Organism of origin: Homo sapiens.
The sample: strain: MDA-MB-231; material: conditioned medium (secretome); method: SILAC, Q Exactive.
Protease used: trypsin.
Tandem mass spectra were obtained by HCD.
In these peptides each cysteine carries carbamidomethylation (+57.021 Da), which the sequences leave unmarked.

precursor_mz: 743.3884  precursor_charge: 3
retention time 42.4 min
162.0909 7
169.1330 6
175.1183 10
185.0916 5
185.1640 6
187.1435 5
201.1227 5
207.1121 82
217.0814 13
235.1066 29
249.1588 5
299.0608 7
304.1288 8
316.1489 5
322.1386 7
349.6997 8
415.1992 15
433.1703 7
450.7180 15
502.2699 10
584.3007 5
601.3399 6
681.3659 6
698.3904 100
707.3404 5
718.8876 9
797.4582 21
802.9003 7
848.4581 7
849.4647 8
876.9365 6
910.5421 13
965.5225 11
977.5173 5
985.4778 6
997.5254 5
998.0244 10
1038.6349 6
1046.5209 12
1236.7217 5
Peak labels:
175.1183: y_1
207.1121: a_2
217.0814: SE internal
235.1066: b_2
304.1288: b_3-H2O
316.1489: SEV internal
322.1386: b_3
349.6997: y_6 2+
433.1703: b_4-H2O
502.2699: y_4
601.3399: y_5
681.3659: y_6-NH3
698.3904: y_6
707.3404: b_12-H2O 2+
718.8876: y_12 2+
797.4582: y_7
910.5421: y_8
965.5225: y_17-CH4SO 2+
997.5254: y_17 2+
998.0244: y_17 2+ iso1
1038.6349: y_9
Putative IDs: {"SFSEVELHNM(ox)KLVPVVNNR": 0.99}
Mods: oxidation on M10
Elemental formula: C97H158N28O30S
Calculated monoisotopic mass: 2227.1419 Da
Precursor error: +0.6 ppm
Backbone bonds with an ion: 10 of 18
Protein match: Dystroglycan 1 (DAG1, Q14118)
Species: Homo sapiens
Precursor neutral mass: 2227.143 Da
Residues whose order the peaks leave open: S1-F2, E4-L7, H8-M10, V16-N18